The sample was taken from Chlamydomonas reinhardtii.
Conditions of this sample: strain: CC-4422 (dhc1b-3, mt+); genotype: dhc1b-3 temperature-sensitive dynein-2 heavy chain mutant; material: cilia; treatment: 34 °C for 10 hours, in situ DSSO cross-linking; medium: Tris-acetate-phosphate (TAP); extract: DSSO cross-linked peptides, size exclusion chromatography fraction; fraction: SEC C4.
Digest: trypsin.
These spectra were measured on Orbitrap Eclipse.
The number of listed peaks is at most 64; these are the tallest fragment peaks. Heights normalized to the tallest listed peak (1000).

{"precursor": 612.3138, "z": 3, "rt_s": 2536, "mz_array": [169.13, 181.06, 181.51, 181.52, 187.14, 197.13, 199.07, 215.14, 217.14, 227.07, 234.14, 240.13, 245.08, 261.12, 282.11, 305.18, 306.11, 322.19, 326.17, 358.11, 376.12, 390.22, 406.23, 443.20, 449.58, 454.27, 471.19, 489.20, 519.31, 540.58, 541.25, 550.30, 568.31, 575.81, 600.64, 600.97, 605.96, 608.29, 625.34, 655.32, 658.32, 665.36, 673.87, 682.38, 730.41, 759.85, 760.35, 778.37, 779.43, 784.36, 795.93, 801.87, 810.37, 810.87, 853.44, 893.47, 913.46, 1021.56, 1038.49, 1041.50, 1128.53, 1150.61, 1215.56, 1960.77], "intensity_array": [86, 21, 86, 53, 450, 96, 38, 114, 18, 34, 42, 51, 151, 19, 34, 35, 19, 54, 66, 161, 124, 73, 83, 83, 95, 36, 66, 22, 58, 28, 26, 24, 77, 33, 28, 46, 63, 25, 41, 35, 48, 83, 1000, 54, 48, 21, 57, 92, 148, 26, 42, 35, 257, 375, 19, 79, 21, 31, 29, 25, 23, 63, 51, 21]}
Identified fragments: 234.14 y2, 305.18 y3, 406.23 y4, 519.31 y5, 682.38 y6, 779.43 y7, 390.22 y7^2+, 893.47 y8, 1021.56 y9, 1150.61 y10, 575.81 y10^2+, 625.34 y11^2+, 673.87 y12^2+, 730.41 y13^2+, 795.93 y14^2+, 853.44 y15^2+, 245.08 b2, 376.12 b3, 489.20 b4, 665.36 y6-NH3, 227.07 b2-H2O, 358.11 b3-H2O, 471.19 b4-H2O, 1038.49 b9-H2O, 169.13 int PV-CO, 187.14 int LT-CO, 197.13 int PV, 215.14 int LT, 261.12 int PY, 326.17 int PVE, 454.27 int PVEK, 568.31 int PVEKN
Proposed sequence: EDMLPVEKNPYLTASK
How sure: confident, 99%
Mods: none
Molecular formula: C81H131N19O27S
Bond coverage: 14 of 15
Taxon: Chlamydomonas reinhardtii
Order not shown by the fragments: S15-K16